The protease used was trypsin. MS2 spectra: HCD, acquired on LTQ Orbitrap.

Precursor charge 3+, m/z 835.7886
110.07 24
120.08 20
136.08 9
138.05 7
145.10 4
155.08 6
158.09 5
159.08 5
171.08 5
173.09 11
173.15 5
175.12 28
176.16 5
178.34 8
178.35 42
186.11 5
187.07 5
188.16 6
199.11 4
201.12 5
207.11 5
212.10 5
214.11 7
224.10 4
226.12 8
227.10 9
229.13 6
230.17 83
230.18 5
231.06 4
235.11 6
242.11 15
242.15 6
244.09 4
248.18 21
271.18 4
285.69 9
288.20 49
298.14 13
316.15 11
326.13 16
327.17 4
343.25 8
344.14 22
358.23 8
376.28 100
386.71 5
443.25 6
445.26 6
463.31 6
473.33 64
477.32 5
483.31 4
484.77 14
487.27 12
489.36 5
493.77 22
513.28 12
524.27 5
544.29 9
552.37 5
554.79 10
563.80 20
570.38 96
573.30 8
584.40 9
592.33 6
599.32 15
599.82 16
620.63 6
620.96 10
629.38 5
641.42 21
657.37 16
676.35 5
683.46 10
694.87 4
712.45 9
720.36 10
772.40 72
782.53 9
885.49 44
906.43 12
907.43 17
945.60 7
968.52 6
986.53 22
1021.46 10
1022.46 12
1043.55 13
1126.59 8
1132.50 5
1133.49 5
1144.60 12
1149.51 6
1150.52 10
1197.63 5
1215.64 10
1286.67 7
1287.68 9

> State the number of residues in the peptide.
21 residues long.

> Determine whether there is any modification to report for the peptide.
Yes, it has a TMT 6/10/11-plex tag on the N-terminus and a TMT 6/10/11-plex tag on K21.

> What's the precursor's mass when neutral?
The calculation (m/z − 1.00728) × 3 returns 2504.344 Da.

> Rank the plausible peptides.
[TMT6plex]-QEGLDLTGTAATATSFAAPPK[TMT6plex]
ID confidence: very high, 99%

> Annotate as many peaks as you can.
y1: 376.28
y2: 473.33
y3: 570.38
y3^2: 285.69
y4: 641.42
y5: 712.45
b1: 358.23
b2: 487.27
b3: 544.29
b4: 657.37
b5: 772.40
b6: 885.49
b7: 986.53
b8: 1043.55
b9: 1144.60
b10: 1215.64
b11: 1286.67
y3-H2O: 552.37
b7-H2O: 968.52
b9-H2O: 1126.59
b10-H2O: 1197.63
a4: 629.38
int TA-CO: 145.10
int TA-H2O: 155.08
int TG: 159.08
int TA: 173.09
int EG: 187.07
int SF-CO: 207.11
int SF: 235.11
int LDLT: 443.25
F immonium: 120.08
cleaved tag: 230.17
b11 13C: 1287.68

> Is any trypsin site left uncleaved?
Missed sites: 0.